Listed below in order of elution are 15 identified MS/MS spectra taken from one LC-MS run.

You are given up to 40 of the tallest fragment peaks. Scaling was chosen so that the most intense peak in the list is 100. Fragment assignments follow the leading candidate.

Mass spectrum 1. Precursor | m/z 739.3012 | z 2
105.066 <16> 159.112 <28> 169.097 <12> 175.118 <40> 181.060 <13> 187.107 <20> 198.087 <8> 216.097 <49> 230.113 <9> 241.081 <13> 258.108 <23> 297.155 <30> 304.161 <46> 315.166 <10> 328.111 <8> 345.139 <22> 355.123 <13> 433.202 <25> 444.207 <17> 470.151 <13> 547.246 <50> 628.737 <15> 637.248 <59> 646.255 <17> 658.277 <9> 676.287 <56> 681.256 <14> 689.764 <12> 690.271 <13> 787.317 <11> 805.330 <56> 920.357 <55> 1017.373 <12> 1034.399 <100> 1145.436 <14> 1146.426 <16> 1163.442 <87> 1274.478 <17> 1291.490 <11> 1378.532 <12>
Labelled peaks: 159.112 (a2+), 169.097 (b2-H2O+), 175.118 (y1+), 187.107 (b2+), 198.087 (int. SQ-H2O), 216.097 (int. SQ), 230.113 (int. QE-CO), 258.108 (int. QE), 297.155 (b3-H2O+), 304.161 (y2+), 315.166 (b3+), 345.139 (int. SQE), 433.202 (y3+), 444.207 (b4+), 547.246 (y4+), 637.248 (y10-H2O++), 646.255 (y10++), 658.277 (y5-H2O+), 676.287 (y5+), 681.256 (y11-NH3++), 689.764 (y11++), 690.271 (y11++ M+1), 787.317 (y6-H2O+), 805.330 (y6+), 920.357 (y7+), 1017.373 (y8-NH3+), 1034.399 (y8+), 1145.436 (y9-H2O+), 1163.442 (y9+), 1274.478 (y10-NH3+), 1291.490 (y10+), 1378.532 (y11+)
Top hit: VSQENDEENEER
Probability: 0.90
Protein match: Peptidylprolyl isomerase domain and WD repeat-containing protein 1 (PPWD1, Q96BP3); Neutral mass: 1476.588 Da

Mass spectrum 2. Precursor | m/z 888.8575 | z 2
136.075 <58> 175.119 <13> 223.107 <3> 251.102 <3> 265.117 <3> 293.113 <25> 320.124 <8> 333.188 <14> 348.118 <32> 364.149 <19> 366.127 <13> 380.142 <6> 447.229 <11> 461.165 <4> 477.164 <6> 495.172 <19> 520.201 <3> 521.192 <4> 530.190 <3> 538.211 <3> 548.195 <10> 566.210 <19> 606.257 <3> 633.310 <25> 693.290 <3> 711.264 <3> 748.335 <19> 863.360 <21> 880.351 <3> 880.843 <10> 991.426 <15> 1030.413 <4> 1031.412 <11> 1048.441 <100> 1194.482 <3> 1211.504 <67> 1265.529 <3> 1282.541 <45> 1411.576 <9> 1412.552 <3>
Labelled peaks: 136.075 (Y immonium), 175.119 (y1+), 223.107 (int. SY-CO), 251.102 (int. SY), 265.117 (int. YE-CO), 293.113 (int. YE), 333.188 (y3+), 348.118 (b3-H2O+), 364.149 (int. YEA), 366.127 (b3+), 380.142 (int. SYE), 447.229 (y4+), 477.164 (b4-H2O+), 495.172 (b4+), 538.211 (a5+), 548.195 (b5-H2O+), 566.210 (b5+), 606.257 (y10++), 633.310 (y5+), 711.264 (b6-H2O+), 748.335 (y6+), 863.360 (y7+), 880.351 (precursor-NH3++), 991.426 (y8+), 1031.412 (y9-NH3+), 1048.441 (y9+), 1194.482 (y10-NH3+), 1211.504 (y10+), 1265.529 (y11-NH3+), 1282.541 (y11+), 1411.576 (y12+)
Top hit: DSYEAYGQDDWNGTR
Probability: 0.99
Protein match: KH domain-containing, RNA-binding, signal transduction-associated protein 1 (KHDRBS1, Q07666); Neutral mass: 1775.700 Da

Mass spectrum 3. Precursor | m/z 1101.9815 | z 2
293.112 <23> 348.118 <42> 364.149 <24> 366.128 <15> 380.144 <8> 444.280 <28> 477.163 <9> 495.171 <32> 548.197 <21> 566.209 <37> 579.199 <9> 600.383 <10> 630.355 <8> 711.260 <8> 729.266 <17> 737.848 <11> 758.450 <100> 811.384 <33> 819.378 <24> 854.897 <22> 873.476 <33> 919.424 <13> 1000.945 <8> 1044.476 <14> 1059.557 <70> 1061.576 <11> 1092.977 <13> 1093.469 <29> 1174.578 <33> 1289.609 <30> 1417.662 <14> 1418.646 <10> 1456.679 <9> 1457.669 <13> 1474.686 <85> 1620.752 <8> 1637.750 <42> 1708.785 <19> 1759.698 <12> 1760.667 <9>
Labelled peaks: 293.112 (int. YE), 348.118 (b3-H2O+), 364.149 (int. YEA), 366.128 (b3+), 380.144 (int. SYE), 444.280 (y4+), 477.163 (b4-H2O+), 495.171 (b4+), 548.197 (b5-H2O+), 566.209 (b5+), 600.383 (y5+), 711.260 (b6-H2O+), 729.266 (b6+), 737.848 (y13++), 758.450 (y7+), 819.378 (y14++), 854.897 (y15++), 873.476 (y8+), 919.424 (y16++), 1000.945 (y17++), 1059.557 (y9+), 1092.977 (precursor-H2O++), 1093.469 (precursor-NH3++), 1174.578 (y10+), 1289.609 (y11+), 1417.662 (y12+), 1456.679 (y13-H2O+), 1457.669 (y13-NH3+), 1474.686 (y13+), 1637.750 (y14+), 1708.785 (y15+)
Top hit: DSYEAYGQDDWN[Deamidated]GTRPSLK
Probability: 0.99
Protein match: KH domain-containing, RNA-binding, signal transduction-associated protein 1 (KHDRBS1, Q07666); Neutral mass: 2201.948 Da

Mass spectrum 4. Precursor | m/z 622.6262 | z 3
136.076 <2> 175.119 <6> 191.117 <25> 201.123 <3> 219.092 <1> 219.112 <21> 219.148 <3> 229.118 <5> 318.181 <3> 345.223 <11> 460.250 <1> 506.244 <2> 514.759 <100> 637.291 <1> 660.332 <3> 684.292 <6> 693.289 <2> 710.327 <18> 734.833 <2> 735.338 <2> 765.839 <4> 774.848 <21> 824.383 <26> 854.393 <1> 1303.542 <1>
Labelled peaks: 175.119 (y1+), 191.117 (a2+), 201.123 (int. VE-CO), 219.112 (b2+), 229.118 (int. VE), 318.181 (b3+), 345.223 (y3+), 460.250 (y4+), 506.244 (y9-NH3++), 514.759 (y9++), 660.332 (y6+), 684.292 (int. PRDAED), 710.327 (y12++), 765.839 (y13-H2O++), 774.848 (y13++), 824.383 (y14++)
Top hit: AFVEFEDPRDAEDAVR
Probability: 0.99
Protein match: Serine/arginine-rich splicing factor 7 (SRSF7, Q16629); Neutral mass: 1864.857 Da

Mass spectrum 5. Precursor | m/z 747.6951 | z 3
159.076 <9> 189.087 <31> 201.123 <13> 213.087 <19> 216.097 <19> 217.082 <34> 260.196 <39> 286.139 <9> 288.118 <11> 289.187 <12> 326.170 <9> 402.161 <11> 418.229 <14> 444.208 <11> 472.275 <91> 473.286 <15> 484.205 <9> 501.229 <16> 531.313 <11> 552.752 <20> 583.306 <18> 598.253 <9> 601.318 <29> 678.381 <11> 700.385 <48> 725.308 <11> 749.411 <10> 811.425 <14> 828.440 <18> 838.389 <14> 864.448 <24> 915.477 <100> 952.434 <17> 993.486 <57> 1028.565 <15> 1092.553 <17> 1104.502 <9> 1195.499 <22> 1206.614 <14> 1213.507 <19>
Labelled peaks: 189.087 (a2+), 201.123 (int. IS), 213.087 (int. PD), 216.097 (int. SQ), 217.082 (b2+), 260.196 (y2+), 326.170 (int. VEP), 444.208 (int. SQVE), 472.275 (y4+), 583.306 (y5-H2O+), 598.253 (b10-H2O++), 601.318 (y5+), 700.385 (y6+), 725.308 (b6+), 828.440 (y7+), 838.389 (b7+), 915.477 (y8+), 952.434 (b8+), 1028.565 (y9+), 1195.499 (b10-H2O+), 1213.507 (b10+)
Top hit: SEIEEHLNC[Carbamidomethyl]TISQVEPDIK
Probability: 0.99
Protein match: ATP-dependent RNA helicase DDX1 (DDX1, Q92499); Neutral mass: 2240.063 Da

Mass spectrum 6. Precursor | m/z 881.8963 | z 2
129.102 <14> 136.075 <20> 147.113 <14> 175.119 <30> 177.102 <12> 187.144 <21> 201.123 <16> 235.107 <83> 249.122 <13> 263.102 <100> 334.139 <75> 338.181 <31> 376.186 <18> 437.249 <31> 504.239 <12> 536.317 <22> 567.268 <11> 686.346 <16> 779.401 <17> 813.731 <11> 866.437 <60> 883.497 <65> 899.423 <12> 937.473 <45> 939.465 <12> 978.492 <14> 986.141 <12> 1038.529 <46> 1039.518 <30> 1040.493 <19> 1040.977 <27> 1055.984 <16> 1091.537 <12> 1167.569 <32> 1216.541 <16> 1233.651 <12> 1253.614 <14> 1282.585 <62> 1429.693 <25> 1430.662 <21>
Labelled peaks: 136.075 (Y immonium), 175.119 (y1+), 235.107 (a2+), 263.102 (b2+), 334.139 (b3+), 338.181 (y2+), 437.249 (y3+), 536.317 (y4+), 779.401 (y6+), 866.437 (y7+), 937.473 (y8+), 1038.529 (y9+), 1167.569 (y10+), 1282.585 (y11+)
Top hit: DFAFDETASNEVVYR
Probability: 0.99
Protein match: Kinesin-like protein KIF2C (KIF2C, Q99661); Neutral mass: 1761.778 Da

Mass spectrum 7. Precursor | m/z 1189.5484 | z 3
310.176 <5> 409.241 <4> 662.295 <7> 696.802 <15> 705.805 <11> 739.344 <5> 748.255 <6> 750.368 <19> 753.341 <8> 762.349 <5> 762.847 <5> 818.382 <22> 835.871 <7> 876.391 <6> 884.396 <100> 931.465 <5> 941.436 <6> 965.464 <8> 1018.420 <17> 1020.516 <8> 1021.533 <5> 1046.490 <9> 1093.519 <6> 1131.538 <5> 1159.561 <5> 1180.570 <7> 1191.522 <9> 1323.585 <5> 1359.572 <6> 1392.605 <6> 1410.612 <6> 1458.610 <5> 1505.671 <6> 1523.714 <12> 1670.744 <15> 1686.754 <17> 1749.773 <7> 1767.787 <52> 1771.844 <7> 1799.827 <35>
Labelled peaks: 310.176 (y2+), 409.241 (y3+), 662.295 (b12++), 696.802 (b13-H2O++), 705.805 (b13++), 748.255 (int. PPC[Carbamidomethyl]YDD), 750.368 (y6+), 753.341 (b14-H2O++), 762.349 (b14++), 762.847 (b14++ M+1), 835.871 (y14++), 884.396 (y15++), 965.464 (b9+), 1020.516 (y9+), 1093.519 (b10+), 1191.522 (b11-NH3+), 1323.585 (b12+), 1392.605 (b13-H2O+), 1410.612 (b13+), 1505.671 (b14-H2O+), 1523.714 (b14+), 1670.744 (y14+), 1686.754 (b15+), 1749.773 (y15-H2O+), 1767.787 (y15+), 1771.844 (a16+), 1799.827 (b16+)
Top hit: VSDAIHNDLQDDSLYLPPC[Carbamidomethyl]YDDAAKPEDVYK
Probability: 0.90
Protein match: DNA-directed RNA polymerase I subunit RPA49 (POLR1E, Q9GZS1); Neutral mass: 3565.623 Da

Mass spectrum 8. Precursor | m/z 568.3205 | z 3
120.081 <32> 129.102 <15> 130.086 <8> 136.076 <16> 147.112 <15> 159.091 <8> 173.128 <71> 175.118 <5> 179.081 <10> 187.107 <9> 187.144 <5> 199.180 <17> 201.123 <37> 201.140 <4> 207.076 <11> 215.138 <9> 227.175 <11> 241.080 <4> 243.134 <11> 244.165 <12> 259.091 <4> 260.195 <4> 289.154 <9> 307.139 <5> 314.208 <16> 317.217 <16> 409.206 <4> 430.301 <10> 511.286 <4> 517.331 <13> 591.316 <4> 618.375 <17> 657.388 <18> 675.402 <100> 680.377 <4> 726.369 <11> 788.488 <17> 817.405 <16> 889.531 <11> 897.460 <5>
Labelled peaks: 129.102 (y1-H2O+), 130.086 (y1-NH3+), 147.112 (y1+), 173.128 (a2+), 187.144 (int. TL-CO), 199.180 (int. LL-CO), 201.123 (b2+), 215.138 (int. TL), 227.175 (int. LL), 241.080 (int. EE-H2O), 243.134 (int. LE), 259.091 (int. EE), 260.195 (y2+), 314.208 (b3+), 317.217 (y3+), 430.301 (y4+), 517.331 (y5+), 618.375 (y6+), 657.388 (y7-H2O+), 675.402 (y7+), 788.488 (y8+), 889.531 (y9+), 897.460 (b8-H2O+)
Top hit: TVLLEEETLGTSLGLK
Probability: 0.99
Protein match: Torsin-1A-interacting protein 1 (TOR1AIP1, Q5JTV8); Neutral mass: 1701.940 Da

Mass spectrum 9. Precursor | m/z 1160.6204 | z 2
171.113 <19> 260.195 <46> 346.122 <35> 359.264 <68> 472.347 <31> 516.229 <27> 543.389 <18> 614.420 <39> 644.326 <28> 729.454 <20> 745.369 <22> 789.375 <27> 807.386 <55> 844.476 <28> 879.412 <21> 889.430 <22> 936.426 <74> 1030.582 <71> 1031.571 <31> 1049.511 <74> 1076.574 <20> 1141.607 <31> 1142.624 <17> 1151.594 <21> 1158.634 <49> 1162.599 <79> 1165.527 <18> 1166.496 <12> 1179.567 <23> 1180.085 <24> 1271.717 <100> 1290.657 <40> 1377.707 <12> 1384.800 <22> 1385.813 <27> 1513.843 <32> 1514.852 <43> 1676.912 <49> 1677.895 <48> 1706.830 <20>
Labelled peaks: 171.113 (b2+), 260.195 (y2+), 346.122 (int. TED), 359.264 (y3+), 472.347 (y4+), 516.229 (b5+), 543.389 (y5+), 614.420 (y6+), 644.326 (b6+), 729.454 (y7+), 789.375 (b7-H2O+), 807.386 (b7+), 844.476 (y8+), 889.430 (b16++), 936.426 (b8+), 1030.582 (y10+), 1049.511 (b9+), 1141.607 (y11-NH3+), 1151.594 (precursor-H2O++), 1158.634 (y11+), 1162.599 (b10+), 1271.717 (y12+), 1290.657 (b11+), 1377.707 (b12+), 1384.800 (y13+), 1385.813 (y13+ M+1), 1513.843 (y14+), 1514.852 (y14+ M+1), 1676.912 (y15+), 1706.830 (b15+)
Top hit: AVTEDKYEILQSVDDAAIVIK
Probability: 0.99
Protein match: Interleukin enhancer-binding factor 3 (ILF3, Q12906); Neutral mass: 2319.226 Da

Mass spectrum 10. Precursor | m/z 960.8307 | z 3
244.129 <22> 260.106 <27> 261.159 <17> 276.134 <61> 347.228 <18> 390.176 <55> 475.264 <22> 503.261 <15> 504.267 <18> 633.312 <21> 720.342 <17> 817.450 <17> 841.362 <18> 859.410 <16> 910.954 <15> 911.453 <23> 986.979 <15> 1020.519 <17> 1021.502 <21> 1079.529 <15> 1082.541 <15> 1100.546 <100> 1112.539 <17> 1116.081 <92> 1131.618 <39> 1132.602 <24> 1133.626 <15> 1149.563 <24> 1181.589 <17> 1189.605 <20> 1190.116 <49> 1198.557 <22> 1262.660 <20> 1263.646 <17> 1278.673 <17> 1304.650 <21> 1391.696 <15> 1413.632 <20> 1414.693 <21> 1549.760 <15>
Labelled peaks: 261.159 (int. IF), 276.134 (b2+), 390.176 (b3+), 475.264 (a4+), 503.261 (b4+), 504.267 (y4+), 633.312 (y5+), 720.342 (y6+), 1082.541 (y10-H2O+), 1100.546 (y10+), 1116.081 (y21++), 1189.605 (y22++), 1190.116 (y22++ M+1), 1414.693 (y13+)
Top hit: FQNIFPPSATLHLSNIPPSVSEEDLK
Probability: 0.90
Protein match: Polypyrimidine tract-binding protein 1 (PTBP1, P26599); Neutral mass: 2879.470 Da

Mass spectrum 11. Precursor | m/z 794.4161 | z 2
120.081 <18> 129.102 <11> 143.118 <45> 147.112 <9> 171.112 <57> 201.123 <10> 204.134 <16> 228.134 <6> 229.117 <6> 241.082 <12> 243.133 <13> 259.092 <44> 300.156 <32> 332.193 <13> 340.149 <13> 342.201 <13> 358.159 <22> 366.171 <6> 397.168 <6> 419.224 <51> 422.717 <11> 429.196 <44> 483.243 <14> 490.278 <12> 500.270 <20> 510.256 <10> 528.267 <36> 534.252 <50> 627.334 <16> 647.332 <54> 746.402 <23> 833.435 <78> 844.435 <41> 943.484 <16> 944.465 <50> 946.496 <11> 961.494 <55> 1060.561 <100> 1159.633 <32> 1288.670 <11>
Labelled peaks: 129.102 (y1-H2O+), 143.118 (a2+), 147.112 (y1+), 171.112 (b2+), 201.123 (int. EV-CO), 204.134 (y2+), 228.134 (int. VQ), 229.117 (int. EV), 241.082 (int. EE-H2O), 243.133 (int. LE), 259.092 (int. EE), 300.156 (b3+), 332.193 (y3+), 340.149 (int. EEV-H2O), 358.159 (int. EEV), 419.224 (y4+), 429.196 (b4+), 500.270 (a5+), 510.256 (b5-H2O+), 528.267 (b5+), 534.252 (y5+), 627.334 (b6+), 647.332 (y6+), 746.402 (y7+), 833.435 (y8+), 943.484 (y9-H2O+), 944.465 (y9-NH3+), 961.494 (y9+), 1060.561 (y10+), 1159.633 (y11+), 1288.670 (y12+)
Top hit: GLEEVVQSVIDSQGK
Probability: 0.99
Protein match: Transcriptional repressor p66-beta (GATAD2B, Q8WXI9); Neutral mass: 1586.818 Da

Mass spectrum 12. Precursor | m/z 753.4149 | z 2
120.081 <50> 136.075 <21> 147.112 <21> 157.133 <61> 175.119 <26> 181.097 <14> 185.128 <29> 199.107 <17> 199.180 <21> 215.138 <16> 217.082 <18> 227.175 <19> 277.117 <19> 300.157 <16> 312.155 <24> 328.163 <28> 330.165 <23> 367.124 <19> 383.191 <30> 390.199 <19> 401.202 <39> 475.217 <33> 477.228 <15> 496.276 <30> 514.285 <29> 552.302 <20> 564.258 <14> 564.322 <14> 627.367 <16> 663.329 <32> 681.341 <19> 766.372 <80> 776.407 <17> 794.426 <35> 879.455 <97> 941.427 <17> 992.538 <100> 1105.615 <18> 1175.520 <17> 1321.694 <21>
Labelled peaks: 120.081 (F immonium), 157.133 (a2+), 175.119 (y1+), 185.128 (b2+), 199.180 (int. LL-CO), 215.138 (int. TL), 217.082 (int. DT), 227.175 (int. LL), 300.157 (b3+), 312.155 (int. IDT-H2O), 330.165 (int. IDT), 383.191 (b4-H2O+), 390.199 (int. ELF), 401.202 (b4+), 496.276 (b5-H2O+), 514.285 (b5+), 627.367 (b6+), 766.372 (y6+), 879.455 (y7+), 992.538 (y8+), 1105.615 (y9+), 1321.694 (y11+)
Top hit: AIDTLLISDELFR
Probability: 0.99
Protein match: Protein pelota homolog (PELO, Q9BRX2); Neutral mass: 1504.815 Da

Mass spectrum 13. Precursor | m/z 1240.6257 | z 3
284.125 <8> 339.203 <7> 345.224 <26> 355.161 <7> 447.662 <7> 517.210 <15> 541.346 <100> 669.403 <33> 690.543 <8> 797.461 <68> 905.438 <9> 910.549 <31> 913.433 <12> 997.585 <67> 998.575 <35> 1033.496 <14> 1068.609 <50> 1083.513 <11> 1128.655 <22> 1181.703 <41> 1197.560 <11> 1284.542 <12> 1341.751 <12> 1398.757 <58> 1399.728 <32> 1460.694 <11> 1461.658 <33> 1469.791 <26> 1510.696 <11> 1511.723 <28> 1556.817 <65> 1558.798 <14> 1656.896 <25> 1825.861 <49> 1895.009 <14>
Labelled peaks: 284.125 (int. DPA), 339.203 (int. PAAV), 345.224 (y3+), 355.161 (int. DPAA), 517.210 (b4+), 541.346 (y5+), 669.403 (y6+), 797.461 (y7+), 910.549 (y8+), 913.433 (b16++), 997.585 (y9+), 1068.609 (y10+), 1181.703 (y11+), 1284.542 (b11+), 1341.751 (y12+), 1398.757 (y13+), 1469.791 (y14+), 1510.696 (b13+), 1556.817 (y15+), 1825.861 (b16+), 1895.009 (y19+)
Top hit: C[Carbamidomethyl]IQDISC[Carbamidomethyl]QHAALLSLDPAAVSAGC[Carbamidomethyl]LASLQQPVGIR
Probability: 0.90
Protein match: DNA-dependent protein kinase catalytic subunit (PRKDC, P78527); Neutral mass: 3718.855 Da

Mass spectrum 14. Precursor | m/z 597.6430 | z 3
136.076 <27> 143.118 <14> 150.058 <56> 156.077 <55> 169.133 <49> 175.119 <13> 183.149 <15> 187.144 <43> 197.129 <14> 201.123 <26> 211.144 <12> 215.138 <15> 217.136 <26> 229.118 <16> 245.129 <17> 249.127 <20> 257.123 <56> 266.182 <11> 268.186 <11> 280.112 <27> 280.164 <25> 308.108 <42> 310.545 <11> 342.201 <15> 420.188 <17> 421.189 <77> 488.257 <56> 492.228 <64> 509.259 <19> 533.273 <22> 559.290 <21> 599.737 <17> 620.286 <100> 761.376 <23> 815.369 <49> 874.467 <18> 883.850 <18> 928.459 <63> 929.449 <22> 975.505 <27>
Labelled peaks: 136.076 (Y immonium), 156.077 (y1+), 169.133 (int. PV-CO), 187.144 (int. TL-CO), 197.129 (int. PV), 201.123 (int. VT), 215.138 (int. TL), 229.118 (int. LD), 257.123 (y2+), 280.112 (a2+), 308.108 (b2+), 342.201 (int. LLD), 420.188 (y3+), 421.189 (b3+), 488.257 (y8++), 492.228 (b4+), 533.273 (y4+), 620.286 (b5+), 761.376 (y6+), 874.467 (y7+), 975.505 (y8+)
Top hit: C[Carbamidomethyl]FLAQPVTLLDIYTH
Probability: 0.99
Protein match: Treacle protein (TCOF1, Q13428); Neutral mass: 1789.907 Da

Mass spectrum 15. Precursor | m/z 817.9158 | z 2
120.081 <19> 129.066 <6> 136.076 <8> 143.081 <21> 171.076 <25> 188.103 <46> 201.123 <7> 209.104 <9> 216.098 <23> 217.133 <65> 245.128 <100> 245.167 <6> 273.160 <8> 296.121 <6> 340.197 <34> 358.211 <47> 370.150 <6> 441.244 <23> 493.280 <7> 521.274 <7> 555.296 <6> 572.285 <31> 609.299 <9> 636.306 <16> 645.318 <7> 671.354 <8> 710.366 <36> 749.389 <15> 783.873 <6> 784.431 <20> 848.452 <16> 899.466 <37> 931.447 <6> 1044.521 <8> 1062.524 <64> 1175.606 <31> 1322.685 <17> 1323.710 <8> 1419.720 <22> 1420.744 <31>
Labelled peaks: 120.081 (F immonium), 136.076 (Y immonium), 188.103 (a2+), 209.104 (int. HA), 216.098 (b2+), 217.133 (int. PF-CO), 245.128 (int. PF), 296.121 (b3-NH3+), 340.197 (y3+), 358.211 (int. PFL), 370.150 (int. MTH), 441.244 (y4+), 521.274 (int. PFLY), 555.296 (b5-H2O+), 572.285 (y5+), 671.354 (y6+), 710.366 (y12++), 749.389 (int. PFLYDL), 784.431 (y7+), 899.466 (y8+), 1044.521 (y9-H2O+), 1062.524 (y9+), 1175.606 (y10+), 1322.685 (y11+), 1419.720 (y12+)
Top hit: NTPFLYDLVMTHAL
Probability: 0.99
Neutral mass: 1633.817 Da

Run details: The sample comes from Homo sapiens. Fragmentation was carried out by HCD.